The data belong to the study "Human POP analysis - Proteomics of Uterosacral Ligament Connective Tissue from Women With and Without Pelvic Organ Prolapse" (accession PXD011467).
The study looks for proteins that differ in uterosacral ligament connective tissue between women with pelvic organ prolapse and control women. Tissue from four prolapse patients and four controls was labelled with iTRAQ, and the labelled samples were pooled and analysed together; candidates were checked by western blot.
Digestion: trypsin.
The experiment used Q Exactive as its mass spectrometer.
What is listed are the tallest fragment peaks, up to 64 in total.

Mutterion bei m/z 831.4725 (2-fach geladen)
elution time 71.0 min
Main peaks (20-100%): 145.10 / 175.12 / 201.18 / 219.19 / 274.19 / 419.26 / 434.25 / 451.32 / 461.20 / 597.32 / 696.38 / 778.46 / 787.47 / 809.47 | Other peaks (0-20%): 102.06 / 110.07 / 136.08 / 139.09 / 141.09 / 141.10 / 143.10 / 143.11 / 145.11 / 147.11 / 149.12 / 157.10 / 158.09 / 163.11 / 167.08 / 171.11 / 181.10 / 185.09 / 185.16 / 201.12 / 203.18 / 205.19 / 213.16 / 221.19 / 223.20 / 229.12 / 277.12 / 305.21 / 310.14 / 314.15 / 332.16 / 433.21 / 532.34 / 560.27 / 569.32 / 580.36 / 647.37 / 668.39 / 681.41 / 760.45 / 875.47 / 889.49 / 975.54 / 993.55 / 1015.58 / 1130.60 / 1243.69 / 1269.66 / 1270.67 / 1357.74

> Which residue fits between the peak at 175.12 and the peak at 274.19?
gap=99.07; residue=valine (V); residue mass=99.07

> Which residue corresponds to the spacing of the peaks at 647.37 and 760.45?
A gap of 113.08 fits leucine or isoleucine (L/I), residue mass 113.08.

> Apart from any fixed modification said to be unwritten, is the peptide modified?
Yes. Reportable: an iTRAQ 8-plex tag on the N-terminus.

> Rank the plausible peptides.
1) [iTRAQ8plex]-NLDLDSIIAEVR: 99%

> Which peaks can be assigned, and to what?
274.19 y2
419.26 b1
787.47 y7
175.12 y1
647.37 b3
1015.58 y9
102.06 imm E
1130.60 y10
760.45 b4
1243.69 y11
875.47 b5
532.34 b2
158.09 y1-NH3

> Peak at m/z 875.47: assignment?
At m/z 875.47 the ion is b5, which denotes the first 5 residues (NLDLD), charge 1+.

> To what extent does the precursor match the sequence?
The deviation from the calculated m/z of 831.4724 is +0.1 ppm.